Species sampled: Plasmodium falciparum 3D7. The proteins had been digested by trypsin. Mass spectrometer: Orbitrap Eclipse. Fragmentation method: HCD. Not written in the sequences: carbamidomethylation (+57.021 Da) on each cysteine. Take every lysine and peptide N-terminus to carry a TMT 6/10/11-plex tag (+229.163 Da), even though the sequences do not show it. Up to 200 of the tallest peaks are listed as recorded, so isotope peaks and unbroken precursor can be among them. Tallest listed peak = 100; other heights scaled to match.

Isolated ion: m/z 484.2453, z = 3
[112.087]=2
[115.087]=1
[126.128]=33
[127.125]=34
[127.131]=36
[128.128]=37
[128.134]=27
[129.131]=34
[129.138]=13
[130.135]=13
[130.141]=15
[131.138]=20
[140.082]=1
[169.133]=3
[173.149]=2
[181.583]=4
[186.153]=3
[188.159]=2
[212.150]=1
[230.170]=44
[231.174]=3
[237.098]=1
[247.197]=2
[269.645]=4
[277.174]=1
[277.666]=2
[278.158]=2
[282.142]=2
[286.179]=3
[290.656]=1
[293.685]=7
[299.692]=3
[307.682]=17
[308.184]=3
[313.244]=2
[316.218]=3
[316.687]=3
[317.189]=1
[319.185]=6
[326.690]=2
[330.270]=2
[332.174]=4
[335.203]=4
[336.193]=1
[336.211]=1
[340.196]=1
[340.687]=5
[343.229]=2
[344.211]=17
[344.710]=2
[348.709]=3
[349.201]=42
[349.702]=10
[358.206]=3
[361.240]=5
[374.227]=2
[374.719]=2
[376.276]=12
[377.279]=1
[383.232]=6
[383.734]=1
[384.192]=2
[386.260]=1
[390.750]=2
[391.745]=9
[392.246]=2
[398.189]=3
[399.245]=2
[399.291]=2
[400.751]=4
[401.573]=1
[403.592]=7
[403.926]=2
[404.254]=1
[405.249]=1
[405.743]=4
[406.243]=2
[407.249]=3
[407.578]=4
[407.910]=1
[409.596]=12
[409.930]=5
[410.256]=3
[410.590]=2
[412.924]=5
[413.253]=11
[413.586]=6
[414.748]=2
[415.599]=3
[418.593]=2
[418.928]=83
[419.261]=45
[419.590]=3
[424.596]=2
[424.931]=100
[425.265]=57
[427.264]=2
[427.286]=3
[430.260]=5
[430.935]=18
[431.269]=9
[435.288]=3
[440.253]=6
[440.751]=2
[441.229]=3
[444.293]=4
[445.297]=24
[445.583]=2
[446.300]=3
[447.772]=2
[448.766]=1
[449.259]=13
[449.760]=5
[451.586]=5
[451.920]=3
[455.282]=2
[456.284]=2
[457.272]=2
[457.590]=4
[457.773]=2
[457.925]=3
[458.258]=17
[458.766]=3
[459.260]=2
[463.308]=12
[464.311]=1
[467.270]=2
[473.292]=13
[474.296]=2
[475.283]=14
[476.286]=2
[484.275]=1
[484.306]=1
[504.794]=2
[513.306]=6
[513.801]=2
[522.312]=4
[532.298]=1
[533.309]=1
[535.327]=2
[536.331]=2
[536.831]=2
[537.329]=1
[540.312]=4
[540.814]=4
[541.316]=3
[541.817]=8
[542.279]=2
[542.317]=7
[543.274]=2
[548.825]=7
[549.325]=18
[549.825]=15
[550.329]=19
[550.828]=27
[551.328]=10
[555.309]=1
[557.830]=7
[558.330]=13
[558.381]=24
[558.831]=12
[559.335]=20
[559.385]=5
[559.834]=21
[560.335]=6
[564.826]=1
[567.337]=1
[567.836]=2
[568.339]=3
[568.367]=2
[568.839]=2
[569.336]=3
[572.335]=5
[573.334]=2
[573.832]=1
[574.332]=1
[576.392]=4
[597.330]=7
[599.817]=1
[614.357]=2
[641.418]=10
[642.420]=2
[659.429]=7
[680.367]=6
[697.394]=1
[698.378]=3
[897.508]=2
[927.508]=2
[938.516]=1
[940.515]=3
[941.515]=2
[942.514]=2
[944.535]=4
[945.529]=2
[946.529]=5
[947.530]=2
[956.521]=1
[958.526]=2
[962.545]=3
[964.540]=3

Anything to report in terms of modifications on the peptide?
Yes, the peptide is modified: phosphorylation on T4 and phosphorylation on S6.

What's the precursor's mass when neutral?
That works out to 1449.714 Da: (m/z − 1.00728) × 3.

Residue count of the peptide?
The peptide is 7 residues long.

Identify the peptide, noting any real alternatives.
1) NNRT(ph)IS(ph)K [99%]

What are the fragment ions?
cleaved tag = 230.170, b(4)-H3PO4++ = 349.201, tag reporter = 128.128, tag reporter = 127.131, tag reporter = 127.125, tag reporter = 129.131, tag reporter = 126.128, tag reporter = 128.134, y(2)-H3PO4 = 445.297, y(3)-H3PO4 = 558.381, tag reporter = 131.138, b(1) = 344.211, b(3)++ = 307.682, b(2) = 458.258, tag reporter = 130.141, tag reporter = 130.135, tag reporter = 129.138, y(1) = 376.276, b(4)-H3PO4++ iso1 = 349.702, b(3)-NH3 = 597.330, precursor-H3PO4+++ = 451.586, a(2) = 430.260, y(3)-H3PO4 iso1 = 559.385, b(5)-H3PO4++ = 405.743, b(3)++ iso1 = 308.184, b(4)++ = 398.189, b(2)-NH3 = 441.229, precursor-H3PO4+++ iso1 = 451.920, a(1) = 316.218, cleaved tag iso1 = 231.174, y(2)-H3PO4 iso1 = 446.300, y(2) = 543.274, immonium R-NH3 = 112.087, b(3) = 614.357, b(5)-H3PO4++ iso1 = 406.243, b(2) iso1 = 459.260, y(1) iso1 = 377.279, b(4)-H3PO4 = 697.394